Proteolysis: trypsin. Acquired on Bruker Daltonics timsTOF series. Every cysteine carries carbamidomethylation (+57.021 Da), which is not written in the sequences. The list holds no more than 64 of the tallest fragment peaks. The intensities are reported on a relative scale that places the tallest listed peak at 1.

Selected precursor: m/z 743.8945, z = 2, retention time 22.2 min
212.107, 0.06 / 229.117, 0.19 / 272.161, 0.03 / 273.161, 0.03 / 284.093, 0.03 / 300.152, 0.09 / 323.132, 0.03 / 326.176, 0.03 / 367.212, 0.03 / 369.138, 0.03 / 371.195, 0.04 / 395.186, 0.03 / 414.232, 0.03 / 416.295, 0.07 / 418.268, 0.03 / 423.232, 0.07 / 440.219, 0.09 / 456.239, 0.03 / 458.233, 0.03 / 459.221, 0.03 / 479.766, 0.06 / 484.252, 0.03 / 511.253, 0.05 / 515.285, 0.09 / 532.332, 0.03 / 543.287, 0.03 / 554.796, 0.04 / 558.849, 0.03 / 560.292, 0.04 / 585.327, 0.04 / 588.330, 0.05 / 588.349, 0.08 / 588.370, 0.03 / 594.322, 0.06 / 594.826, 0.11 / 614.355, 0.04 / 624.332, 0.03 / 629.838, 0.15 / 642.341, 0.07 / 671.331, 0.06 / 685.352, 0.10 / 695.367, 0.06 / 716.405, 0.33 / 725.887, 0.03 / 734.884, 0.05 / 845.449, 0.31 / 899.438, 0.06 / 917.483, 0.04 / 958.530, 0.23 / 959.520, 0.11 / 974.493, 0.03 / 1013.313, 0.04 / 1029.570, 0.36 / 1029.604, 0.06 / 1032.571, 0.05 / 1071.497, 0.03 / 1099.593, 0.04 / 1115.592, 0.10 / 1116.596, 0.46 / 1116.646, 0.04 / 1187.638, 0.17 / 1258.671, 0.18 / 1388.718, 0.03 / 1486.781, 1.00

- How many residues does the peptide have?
  Number of residues: 14.

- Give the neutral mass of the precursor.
  By the relation M = (m/z − 1.00728) × 2, M is 1485.774 Da.

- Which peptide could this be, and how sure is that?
  VEAASALEQGDLKR (near certain, 99%)

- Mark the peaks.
  1486.781 = precursor, 1116.596 = y10, 1029.570 = y9, 716.405 = y6, 845.449 = y7, 958.530 = y8, 229.117 = b2, 1258.671 = y12, 1187.638 = y11, 629.838 = y12^2, 685.352 = y13-H2O^2, 440.219 = b5-H2O, 515.285 = y9^2, 300.152 = b3, 588.349 = y5, 423.232 = y7^2, 416.295 = y3, 642.341 = b7, 479.766 = y8^2, 594.322 = y11^2, 899.438 = b9, 734.884 = precursor-H2O^2, 511.253 = b6-H2O, 585.327 = y11-H2O^2, 371.195 = b4, 614.355 = a7, 1099.593 = y10-NH3, 272.161 = a3, 624.332 = b7-H2O, 458.233 = b5, 414.232 = int(GDLK), 1071.497 = b11

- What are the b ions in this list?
  b2, b3, b4, b5, b7, b9 and b11.